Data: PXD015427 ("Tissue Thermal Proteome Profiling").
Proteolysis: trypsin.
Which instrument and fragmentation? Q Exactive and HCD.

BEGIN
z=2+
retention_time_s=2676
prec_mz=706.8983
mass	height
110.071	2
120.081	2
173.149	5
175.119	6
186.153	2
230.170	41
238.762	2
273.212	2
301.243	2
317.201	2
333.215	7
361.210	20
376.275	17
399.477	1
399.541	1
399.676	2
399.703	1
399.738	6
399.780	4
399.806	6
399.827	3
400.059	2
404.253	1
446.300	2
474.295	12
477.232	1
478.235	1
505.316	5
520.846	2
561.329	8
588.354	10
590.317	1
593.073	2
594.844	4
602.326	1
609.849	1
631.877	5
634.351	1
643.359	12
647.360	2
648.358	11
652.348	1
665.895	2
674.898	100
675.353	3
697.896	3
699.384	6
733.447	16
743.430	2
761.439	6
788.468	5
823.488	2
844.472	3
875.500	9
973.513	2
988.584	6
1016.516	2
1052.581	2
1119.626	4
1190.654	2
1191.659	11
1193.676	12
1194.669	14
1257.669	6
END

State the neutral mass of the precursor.
The value is 1411.782 Da, the product of (m/z − 1.00728) and 2.

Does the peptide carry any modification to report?
Yes, list a TMT 6/10/11-plex tag on the N-terminus, oxidation on M6 and a TMT 6/10/11-plex tag on K8.

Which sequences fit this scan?
[TMT6plex]-MLSSIM[Oxidation]EK[TMT6plex]
How sure: 99%
Other contenders: none found

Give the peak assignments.
tag ion at 230.170; a1 at 333.215; b1 at 361.210; y1 at 376.275; a2 at 446.300; b2 at 474.295; y2 at 505.316; b3 at 561.329; y3-64 at 588.354; y3-18 at 634.351; b4 at 648.358; y3 at 652.348; precursor-64^2 at 674.898; precursor-18^2 at 697.896; a5 at 733.447; b5-18 at 743.430; b5 at 761.439; y5-64 at 788.468; y6-64 at 875.500; y7-64 at 988.584; y7 at 1052.581

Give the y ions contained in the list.
y1, y2, y3 and y7.

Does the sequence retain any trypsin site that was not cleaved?
No missed cleavages.